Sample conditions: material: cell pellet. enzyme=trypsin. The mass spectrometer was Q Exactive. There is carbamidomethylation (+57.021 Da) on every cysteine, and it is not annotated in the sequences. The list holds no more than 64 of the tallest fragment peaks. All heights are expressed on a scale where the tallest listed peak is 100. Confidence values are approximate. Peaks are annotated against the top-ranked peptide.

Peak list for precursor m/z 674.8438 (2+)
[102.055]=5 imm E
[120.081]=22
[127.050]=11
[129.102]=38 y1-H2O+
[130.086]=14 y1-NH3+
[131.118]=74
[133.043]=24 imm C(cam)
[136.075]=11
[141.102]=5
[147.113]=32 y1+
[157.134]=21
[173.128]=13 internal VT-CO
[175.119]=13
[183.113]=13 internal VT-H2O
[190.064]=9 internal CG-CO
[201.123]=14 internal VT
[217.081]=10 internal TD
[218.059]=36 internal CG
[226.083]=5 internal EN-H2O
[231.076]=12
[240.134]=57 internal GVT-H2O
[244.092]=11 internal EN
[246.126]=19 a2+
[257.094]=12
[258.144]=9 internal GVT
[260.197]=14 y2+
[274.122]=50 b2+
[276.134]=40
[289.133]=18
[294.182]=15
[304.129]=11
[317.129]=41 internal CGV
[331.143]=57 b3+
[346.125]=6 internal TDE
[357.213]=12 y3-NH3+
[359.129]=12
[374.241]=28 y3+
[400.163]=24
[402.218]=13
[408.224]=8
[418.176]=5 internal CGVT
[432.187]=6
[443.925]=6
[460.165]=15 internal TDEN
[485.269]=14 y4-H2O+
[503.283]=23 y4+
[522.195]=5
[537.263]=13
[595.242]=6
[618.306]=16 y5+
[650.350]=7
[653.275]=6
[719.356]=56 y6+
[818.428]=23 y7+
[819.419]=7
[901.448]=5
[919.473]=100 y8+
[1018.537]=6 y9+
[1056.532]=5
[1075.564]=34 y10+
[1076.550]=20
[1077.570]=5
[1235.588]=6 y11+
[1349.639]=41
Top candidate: ICGVTVTDENLK, probability 0.99
Mods: only the fixed ones
Formula: C56H97N15O21S
Precursor mass error: +1.9 ppm
Bonds covered: 11 of 11
Observed mass: 1347.673 Da
Residues whose order the peaks leave open: none